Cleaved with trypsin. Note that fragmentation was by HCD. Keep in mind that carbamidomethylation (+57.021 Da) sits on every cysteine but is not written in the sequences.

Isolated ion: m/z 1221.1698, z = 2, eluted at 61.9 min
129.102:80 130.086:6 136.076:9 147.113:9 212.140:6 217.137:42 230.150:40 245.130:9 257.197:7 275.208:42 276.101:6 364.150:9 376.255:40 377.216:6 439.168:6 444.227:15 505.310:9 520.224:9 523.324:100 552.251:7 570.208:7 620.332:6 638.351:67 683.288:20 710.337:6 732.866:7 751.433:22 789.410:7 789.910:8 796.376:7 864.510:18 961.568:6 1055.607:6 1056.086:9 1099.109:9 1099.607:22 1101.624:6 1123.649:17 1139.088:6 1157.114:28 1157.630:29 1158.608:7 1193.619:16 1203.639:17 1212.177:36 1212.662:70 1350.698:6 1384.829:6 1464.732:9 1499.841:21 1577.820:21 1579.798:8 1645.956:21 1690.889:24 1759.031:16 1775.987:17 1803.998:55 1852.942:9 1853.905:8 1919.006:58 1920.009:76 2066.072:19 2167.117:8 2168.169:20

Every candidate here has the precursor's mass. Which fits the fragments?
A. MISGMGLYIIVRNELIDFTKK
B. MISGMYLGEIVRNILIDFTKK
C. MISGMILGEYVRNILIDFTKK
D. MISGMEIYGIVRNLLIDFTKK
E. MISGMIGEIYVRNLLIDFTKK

Option B, MISGMYLGEIVRNILIDFTKK.

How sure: very high
Ion assignments: y1-H2O at 129.102, y1-NH3 at 130.086, immonium Y at 136.076, y1 at 147.113, int TK-H2O at 212.140, a2 at 217.137, int TK at 230.150, b2 at 245.130, y2-H2O at 257.197, y2 at 275.208, int SGM at 276.101, int DFT at 364.150, y3 at 376.255, int FTK at 377.216, y4-H2O at 505.310, b5 at 520.224, y4 at 523.324, y5-H2O at 620.332, y5 at 638.351, b6 at 683.288, b13++ at 732.866, y6 at 751.433, b14++ at 789.410, b14++ isotope at 789.910, b7 at 796.376, y7 at 864.510, y16++ at 961.568, y18++ at 1055.607, y19++ at 1099.109, y19++ isotope at 1099.607, b20-H2O++ at 1139.088, precursor-H2O++ at 1212.177, precursor-NH3++ at 1212.662, b12 at 1350.698, b13 at 1464.732, b14 at 1577.820, y14 at 1645.956, b15 at 1690.889, y15 at 1759.031, a16 at 1775.987, b16 at 1803.998, b17 at 1919.006, b17 isotope at 1920.009, b18 at 2066.072, b19 at 2167.117